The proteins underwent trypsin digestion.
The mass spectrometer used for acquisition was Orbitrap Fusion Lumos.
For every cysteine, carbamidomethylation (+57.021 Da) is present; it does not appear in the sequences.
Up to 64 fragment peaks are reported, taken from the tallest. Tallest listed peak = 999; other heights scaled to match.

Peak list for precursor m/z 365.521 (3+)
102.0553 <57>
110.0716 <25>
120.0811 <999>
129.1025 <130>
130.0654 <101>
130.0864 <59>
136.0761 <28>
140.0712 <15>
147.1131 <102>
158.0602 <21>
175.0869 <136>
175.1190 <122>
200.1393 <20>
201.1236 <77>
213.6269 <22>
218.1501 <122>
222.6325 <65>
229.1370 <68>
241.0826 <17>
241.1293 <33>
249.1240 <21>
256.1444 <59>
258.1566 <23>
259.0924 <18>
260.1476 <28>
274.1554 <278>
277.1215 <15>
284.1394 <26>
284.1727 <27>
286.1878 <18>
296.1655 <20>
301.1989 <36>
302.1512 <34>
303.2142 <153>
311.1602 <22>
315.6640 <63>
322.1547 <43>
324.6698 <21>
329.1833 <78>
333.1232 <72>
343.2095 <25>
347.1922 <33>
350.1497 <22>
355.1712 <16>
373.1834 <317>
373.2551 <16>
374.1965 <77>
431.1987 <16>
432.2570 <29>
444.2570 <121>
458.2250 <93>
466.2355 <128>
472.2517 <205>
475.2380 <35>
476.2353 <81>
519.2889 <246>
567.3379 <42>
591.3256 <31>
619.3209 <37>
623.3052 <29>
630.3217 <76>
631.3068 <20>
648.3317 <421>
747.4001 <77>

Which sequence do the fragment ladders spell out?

A precursor at m/z 365.521 with charge 3+ means a neutral mass of 1093.541 Da.

y ladder, read from the C-terminal end, beginning with water plus a proton (19.018):
y1 147.1131: +128.0953 = K
y2 218.1501: +71.0370 = A
y3 347.1922: +129.0421 = E
y4 476.2353: +129.0431 = E
y5 623.3052: +147.0699 = F
End of the y ladder to MH+: 471.24 = an unassigned stretch

b series (read from the N-terminus; start 1.007, a proton):
b2 258.1566: +257.1493 = a mass that would fit E + K, or R + T
b3 373.1834: +115.0268 = D
b4 472.2517: +99.0683 = V
b5 619.3209: +147.0692 = F

What the steps support is (257.1493 Da)DVFEEAK; they leave the rest open.

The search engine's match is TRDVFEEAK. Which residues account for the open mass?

257.1493 Da is TR, whose residues add up to 257.149.
Its calculated mass is 1093.540 Da, and the precursor gives 1093.541.

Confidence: 99%
Peaks accounted for: 147.1131: y1, 218.1501: y2, 347.1922: y3, 476.2353: y4, 623.3052: y5, 258.1566: b2, 373.1834: b3, 472.2517: b4, 619.3209: b5, 129.1025: y1-H2O, 130.0864: y1-NH3, 200.1393: y2-H2O, 201.1236: y2-NH3, 329.1833: y3-H2O, 458.2250: y4-H2O, 241.1293: b2-NH3, 355.1712: b3-H2O, 444.2570: a4, 591.3256: a5, 241.0826: internal-EE-H2O, 259.0924: internal-EE, 102.0553: imm E, 120.0811: imm F